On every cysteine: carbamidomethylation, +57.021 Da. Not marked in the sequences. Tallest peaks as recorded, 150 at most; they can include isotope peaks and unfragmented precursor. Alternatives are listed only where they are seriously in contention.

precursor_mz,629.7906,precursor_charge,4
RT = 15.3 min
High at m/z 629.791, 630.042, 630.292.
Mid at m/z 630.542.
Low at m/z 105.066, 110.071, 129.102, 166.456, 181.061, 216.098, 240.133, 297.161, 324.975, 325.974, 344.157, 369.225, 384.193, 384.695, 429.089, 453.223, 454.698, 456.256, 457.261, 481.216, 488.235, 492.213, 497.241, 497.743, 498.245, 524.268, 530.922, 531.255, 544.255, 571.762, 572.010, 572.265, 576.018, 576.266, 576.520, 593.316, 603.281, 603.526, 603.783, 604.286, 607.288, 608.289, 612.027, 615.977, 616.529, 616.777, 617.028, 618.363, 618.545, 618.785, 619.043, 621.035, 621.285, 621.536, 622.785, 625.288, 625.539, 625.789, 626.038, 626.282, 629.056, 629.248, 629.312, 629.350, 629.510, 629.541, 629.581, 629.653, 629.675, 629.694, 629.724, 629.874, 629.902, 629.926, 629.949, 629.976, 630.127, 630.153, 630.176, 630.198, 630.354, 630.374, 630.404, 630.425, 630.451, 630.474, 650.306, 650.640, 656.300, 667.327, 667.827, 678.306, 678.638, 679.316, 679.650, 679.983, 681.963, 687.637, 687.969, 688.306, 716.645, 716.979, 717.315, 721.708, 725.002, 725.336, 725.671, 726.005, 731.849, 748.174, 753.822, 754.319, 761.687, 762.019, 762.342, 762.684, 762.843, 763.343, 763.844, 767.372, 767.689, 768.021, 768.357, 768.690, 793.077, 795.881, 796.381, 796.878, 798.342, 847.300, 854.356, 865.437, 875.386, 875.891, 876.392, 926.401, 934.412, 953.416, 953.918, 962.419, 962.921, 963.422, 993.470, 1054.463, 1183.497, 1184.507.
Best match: SQQHSETQGAEKPDPESSHSPPR, confident, 99%
Modifications: none
Chemical formula: C102H158N34O41
Error: +0.4 ppm
Explained intensity: 43%
Bond coverage: 16 of 22
Protein: Ubiquinone biosynthesis protein COQ9, mitochondrial (COQ9, O75208)
Location: 59-81
Species: Homo sapiens
Order taken from the database: S1-Q2, P13-D14, P15-E16, P21-R23
Peak identities:
ion	m/z
imm. H	110.07
b2	216.10
y5^2	297.16
b3	344.16
y3	369.23
y7^2	384.19
y7^2 isotope	384.70
a4	453.22
b8-H2O^2	454.70
y4	456.26
y4 isotope	457.26
b4	481.22
y13^3	488.24
b9^2	492.21
y9^2	497.24
y9^2 isotope	497.74
y9^2 2nd isotope	498.25
y15^3	530.92
y15^3 isotope	531.26
y21^4	576.02
y21^4 isotope	576.27
y21^4 2nd isotope	576.52
y5	593.32
y11^2	603.28
y11^2 isotope	603.78
y11^2 2nd isotope	604.29
y17^3	607.29
prec-H2O^4	625.29
prec-NH3^4	625.54
prec-NH3^4 isotope	625.79
prec-NH3^4 2nd isotope	626.04
prec^4	629.79
y18^3	650.31
y18^3 isotope	650.64
b12^2	656.30
y12^2	667.33
y12^2 isotope	667.83
y19^3	679.32
y19^3 isotope	679.65
y19^3 2nd isotope	679.98
b19^3	687.64
b19^3 isotope	687.97
b19^3 2nd isotope	688.31
b20^3	716.65
b20^3 isotope	716.98
b20^3 2nd isotope	717.32
y20^3	725.00
y20^3 isotope	725.34
y20^3 2nd isotope	725.67
y20^3 3rd isotope	726.01
y13^2	731.85
b14-NH3^2	753.82
b14-NH3^2 isotope	754.32
b14^2	762.34
b14^2 isotope	762.84
b14^2 2nd isotope	763.34
b14^2 3rd isotope	763.84
y21^3	767.69
y21^3 isotope	768.02
y21^3 2nd isotope	768.36
y21^3 3rd isotope	768.69
y15^2	795.88
y15^2 isotope	796.38
y15^2 2nd isotope	796.88
b7	798.34
b16^2	875.39
b16^2 isotope	875.89
b16^2 2nd isotope	876.39
b8	926.40
b18-H2O^2	953.42
b18-H2O^2 isotope	953.92
b18^2	962.42
b18^2 isotope	962.92
b18^2 2nd isotope	963.42
y9	993.47
b10	1054.46
b11	1183.50
b11 isotope	1184.51

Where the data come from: Sample: Homo sapiens. Fragmentation technique: HCD.